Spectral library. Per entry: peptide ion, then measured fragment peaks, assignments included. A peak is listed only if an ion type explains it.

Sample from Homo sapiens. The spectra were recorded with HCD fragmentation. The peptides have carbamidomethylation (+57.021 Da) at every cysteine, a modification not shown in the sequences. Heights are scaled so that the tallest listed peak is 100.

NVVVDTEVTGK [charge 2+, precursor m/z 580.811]
147.113   26 y_1
173.128   5 int VT-CO
186.124   100 a_2
187.107   5 y_2-NH3
199.071   5 int DT-H2O
201.123   9 int VT
204.134   6 y_2
214.118   49 b_2
217.082   5 int DT
231.097   5 int TE
305.182   20 y_3
313.187   22 b_3
404.251   8 y_4
445.192   7 int VDTE
527.287   6 b_5
634.342   15 y_6
749.368   33 y_7
848.435   58 y_8
947.503   90 y_9
ID confidence: 99%

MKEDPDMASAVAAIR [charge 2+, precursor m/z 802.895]
175.120   26 y_1
213.089   30 int DP
260.144   12 b_2
271.178   7 y_2-NH3
430.277   8 y_4
504.214   12 b_4
600.388   10 y_6
687.421   25 y_7
758.451   15 y_8
889.496   34 y_9
1101.581   100 y_11
ID confidence: 95%

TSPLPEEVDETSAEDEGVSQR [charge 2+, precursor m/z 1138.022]
175.119   5 y_1
183.149   14 int PL-CO
199.108   4 int PE-CO
211.144   15 int PL
216.098   3 int SQ
227.102   13 int PE
268.128   23 b_3-H2O
286.139   12 b_3
356.145   25 int PEE
371.229   12 a_4
381.215   5 b_4-H2O
390.209   16 y_3
399.222   12 b_4
437.240   3 int PLPE
455.211   13 int PEEV
546.296   16 y_5
570.240   13 int PEEVD
665.351   5 int PLPEEV
675.339   22 y_6
699.286   4 int PEEVDE
736.337   4 b_7-H2O
754.363   4 b_7
790.369   24 y_7
919.413   15 y_8
929.901   9 y_17-H2O²⁺
938.903   100 y_17²⁺
990.442   12 y_9
1034.975   4 y_19-H2O²⁺
1043.975   50 y_19²⁺
1077.475   36 y_10
1087.473   10 y_20²⁺
1129.504   4 precursor-NH3²⁺
1178.527   32 y_11
1307.576   18 y_12
1422.603   43 y_13
1521.678   25 y_14
1650.723   21 y_15
1779.740   5 y_16
1876.803   90 y_17
1989.889   5 y_18
ID confidence: 90%

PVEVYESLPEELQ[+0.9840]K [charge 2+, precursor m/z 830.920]
147.113   14 y_1
169.134   66 a_2
197.129   62 b_2
201.124   11 int SL
227.102   10 int PE
229.118   14 int VE
258.145   14 y_2-H2O
326.171   91 b_3
356.146   14 int PEE
389.240   9 y_3
425.242   33 b_4
469.229   12 int LPEE
518.287   11 y_4
588.308   11 b_5
717.346   11 b_6
726.372   9 y_6-H2O
744.378   100 y_6
857.470   17 y_7
944.496   45 y_8
1055.522   9 y_9-H2O
1073.537   35 y_9
1236.601   70 y_10
1335.676   28 y_11
1464.713   33 y_12
ID confidence: 99%

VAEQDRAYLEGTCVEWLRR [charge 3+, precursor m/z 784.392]
101.071   12 Imm-Q
102.055   15 Imm-E
112.087   16 Imm-R-NH3
133.043   20 Imm-C(cam)
136.075   48 Imm-Y
143.118   40 a_2
159.091   16 Imm-W
171.112   40 b_2
173.092   9 int AE-CO
175.119   100 y_1
201.086   13 int AE
300.153   9 b_3
315.695   42 y_4²⁺
427.278   9 y_3-NH3
509.765   9 y_7²⁺
588.799   54 y_9²⁺
613.357   23 y_4-NH3
630.386   10 y_4
653.323   9 y_10²⁺
684.671   18 y_16³⁺
699.346   10 b_6
709.864   11 y_11²⁺
742.398   34 y_5-NH3
770.380   26 b_7
778.388   18 precursor-H2O³⁺
778.719   30 precursor-NH3³⁺
791.394   16 y_12²⁺
826.912   24 y_13²⁺
841.470   15 y_6-NH3
896.450   11 y_14-NH3²⁺
905.451   13 a_8
933.442   27 b_8
953.963   10 y_15-NH3²⁺
954.463   13 y_15-NH3²⁺ isotope
1001.495   15 y_7-NH3
1018.000   8 y_16-NH3²⁺
1018.511   20 y_16-NH3²⁺ isotope
1046.522   18 b_9
1082.514   14 y_17-NH3²⁺
1089.024   15 b_18²⁺
1118.034   16 y_18-NH3²⁺
1147.568   8 a_10
1159.565   13 y_9-NH3
1175.566   25 b_10
1232.589   9 b_11
ID confidence: 99%